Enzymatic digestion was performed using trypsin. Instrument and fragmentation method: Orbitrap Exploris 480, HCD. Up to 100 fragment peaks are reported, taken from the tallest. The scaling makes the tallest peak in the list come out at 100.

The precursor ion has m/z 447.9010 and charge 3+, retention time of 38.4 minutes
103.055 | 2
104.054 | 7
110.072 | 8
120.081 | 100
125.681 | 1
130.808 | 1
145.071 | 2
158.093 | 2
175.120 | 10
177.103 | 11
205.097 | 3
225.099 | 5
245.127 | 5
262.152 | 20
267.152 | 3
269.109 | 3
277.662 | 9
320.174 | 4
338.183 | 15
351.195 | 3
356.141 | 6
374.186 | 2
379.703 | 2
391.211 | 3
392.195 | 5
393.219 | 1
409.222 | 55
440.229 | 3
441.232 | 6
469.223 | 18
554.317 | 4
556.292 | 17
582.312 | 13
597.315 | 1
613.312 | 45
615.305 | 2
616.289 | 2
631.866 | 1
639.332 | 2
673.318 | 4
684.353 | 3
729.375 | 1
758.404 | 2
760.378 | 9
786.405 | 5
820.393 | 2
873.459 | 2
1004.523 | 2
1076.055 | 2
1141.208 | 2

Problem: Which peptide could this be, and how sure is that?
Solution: LSHMLFGFFSR
Estimated probability: 0.99

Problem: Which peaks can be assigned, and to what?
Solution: 120.08 (imm(F)) | 409.22 (y3) | 613.31 (y5) | 262.15 (y2) | 469.22 (b4) | 556.29 (y4) | 338.18 (b3) | 582.31 (b5) | 177.10 (FG-28 internal) | 175.12 (y1) | 760.38 (y6) | 110.07 (imm(H)) | 104.05 (imm(M)) | 441.23 (a4) | 356.14 (SHM internal) | 786.41 (b7) | 245.13 (y2-17) | 225.10 (SH internal) | 392.20 (y3-17) | 554.32 (a5) | 320.17 (b3-18) | 269.11 (HM internal) | 205.10 (FG internal) | 391.21 (y3-18) | 873.46 (y7) | 158.09 (y1-17) | 758.40 (a7) | 729.38 (b6)

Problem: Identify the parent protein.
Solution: Nitrate reductase (C3Y92_01875, A0A4P6HHU4, Solidesulfovibrio carbinolicus), residues 193 to 203.

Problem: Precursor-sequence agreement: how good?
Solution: +8.3 ppm, based on a calculated m/z of 447.8973.

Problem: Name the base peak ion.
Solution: The identity of the m/z 120.081 peak is imm(F): the immonium ion of phenylalanine.

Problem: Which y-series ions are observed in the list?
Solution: y1, y2, y3, y4, y5, y6 and y7.